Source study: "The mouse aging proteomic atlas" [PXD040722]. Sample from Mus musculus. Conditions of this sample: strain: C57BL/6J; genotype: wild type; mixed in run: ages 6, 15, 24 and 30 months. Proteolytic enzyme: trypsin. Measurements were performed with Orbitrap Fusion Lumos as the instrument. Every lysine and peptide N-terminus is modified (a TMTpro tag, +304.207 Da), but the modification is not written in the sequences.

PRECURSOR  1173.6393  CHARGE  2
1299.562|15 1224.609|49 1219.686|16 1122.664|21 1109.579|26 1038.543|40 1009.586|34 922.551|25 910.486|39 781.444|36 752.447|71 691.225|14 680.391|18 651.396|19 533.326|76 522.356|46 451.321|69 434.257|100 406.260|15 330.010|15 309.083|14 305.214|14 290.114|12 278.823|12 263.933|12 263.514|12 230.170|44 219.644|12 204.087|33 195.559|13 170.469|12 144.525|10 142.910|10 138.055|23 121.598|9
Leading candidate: EVFTEQADLSGITEAK
P(correct): 99%
Modifications: only the fixed ones; Molecular formula: C91[13C]14H170N20[15N]4O35; Calculated monoisotopic mass: 2345.2612 Da; Explained intensity: 72%; Backbone bonds with an ion: 14 of 15; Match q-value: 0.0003; Organism: Mus musculus; Measured neutral mass: 2345.264 Da
Matched peaks: 451.321 y1+ +K | 522.356 y2+ +A | 651.396 y3+ +E | 752.447 y4+ +T | 922.551 y6+ +GI | 1009.586 y7+ +S | 1122.664 y8+ +L | 434.257 b1+ +E | 533.326 b2+ +V | 680.391 b3+ +F | 781.444 b4+ +T | 910.486 b5+ +E | 1038.543 b6+ +Q | 1109.579 b7+ +A | 1224.609 b8+ +D | 1219.686 y9-H2O+ | 406.260 a1+ | 305.214 whole tag